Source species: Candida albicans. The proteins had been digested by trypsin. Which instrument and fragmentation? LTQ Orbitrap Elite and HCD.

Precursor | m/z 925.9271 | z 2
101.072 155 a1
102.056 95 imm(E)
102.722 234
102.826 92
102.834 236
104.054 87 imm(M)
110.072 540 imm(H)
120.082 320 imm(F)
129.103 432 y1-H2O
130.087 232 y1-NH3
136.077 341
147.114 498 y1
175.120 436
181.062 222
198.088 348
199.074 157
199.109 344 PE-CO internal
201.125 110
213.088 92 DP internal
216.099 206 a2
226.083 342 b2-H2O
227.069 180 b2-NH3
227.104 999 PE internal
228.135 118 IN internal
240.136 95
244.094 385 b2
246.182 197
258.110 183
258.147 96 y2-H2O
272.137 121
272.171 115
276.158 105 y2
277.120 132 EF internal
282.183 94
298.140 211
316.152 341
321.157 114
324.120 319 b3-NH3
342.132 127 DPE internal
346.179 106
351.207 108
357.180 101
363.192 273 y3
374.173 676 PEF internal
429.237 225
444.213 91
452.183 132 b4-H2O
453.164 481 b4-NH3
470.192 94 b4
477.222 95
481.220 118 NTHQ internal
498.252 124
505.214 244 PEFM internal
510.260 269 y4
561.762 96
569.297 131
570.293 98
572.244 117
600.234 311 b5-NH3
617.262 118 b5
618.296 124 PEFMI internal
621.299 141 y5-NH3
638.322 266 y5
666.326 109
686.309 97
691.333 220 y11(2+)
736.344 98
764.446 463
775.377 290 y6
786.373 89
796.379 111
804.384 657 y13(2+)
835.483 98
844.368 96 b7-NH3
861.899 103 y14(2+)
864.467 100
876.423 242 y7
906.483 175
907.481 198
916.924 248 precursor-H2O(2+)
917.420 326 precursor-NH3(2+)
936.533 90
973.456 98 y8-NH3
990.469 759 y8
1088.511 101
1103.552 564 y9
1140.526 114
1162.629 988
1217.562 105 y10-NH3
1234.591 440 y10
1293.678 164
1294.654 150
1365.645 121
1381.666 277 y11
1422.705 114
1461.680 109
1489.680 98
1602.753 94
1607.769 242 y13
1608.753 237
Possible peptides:
- QDPEFMINTHQFSEK, probability 0.99
Modified residues: none | Elemental formula: C81H119N21O27S | Intensity explained: 61% | Backbone bonds with an ion: 13 of 14 | Species: Candida albicans | Stretches of unproven order: P3-E4